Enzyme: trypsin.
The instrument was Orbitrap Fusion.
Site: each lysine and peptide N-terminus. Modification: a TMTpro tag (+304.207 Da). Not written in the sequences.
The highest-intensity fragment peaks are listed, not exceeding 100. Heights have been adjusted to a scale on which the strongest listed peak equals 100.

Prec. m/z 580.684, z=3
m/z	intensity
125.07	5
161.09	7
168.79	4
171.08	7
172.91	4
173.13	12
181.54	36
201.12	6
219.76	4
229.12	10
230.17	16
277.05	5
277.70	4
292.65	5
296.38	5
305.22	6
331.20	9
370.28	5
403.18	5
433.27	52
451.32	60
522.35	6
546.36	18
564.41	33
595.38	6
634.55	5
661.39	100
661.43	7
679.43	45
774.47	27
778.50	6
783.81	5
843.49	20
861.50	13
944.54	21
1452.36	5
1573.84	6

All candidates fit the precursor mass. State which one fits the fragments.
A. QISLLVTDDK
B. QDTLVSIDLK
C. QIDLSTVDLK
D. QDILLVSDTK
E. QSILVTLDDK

Choose C, QIDLSTVDLK. Matched ions (b and y): 3 for A, 6 for B, 9 for C, 4 for D and 2 for E.

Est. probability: 99%
Explained peaks:
451.32 → y1
564.41 → y2
679.43 → y3
778.50 → y4
433.27 → b1
546.36 → b2
661.39 → b3
774.47 → b4
861.50 → b5
661.43 → y3-H2O
843.49 → b5-H2O
944.54 → b6-H2O
173.13 → int. LS-CO
201.12 → int. LS
229.12 → int. ID
403.18 → int. STVD
305.22 → tag ion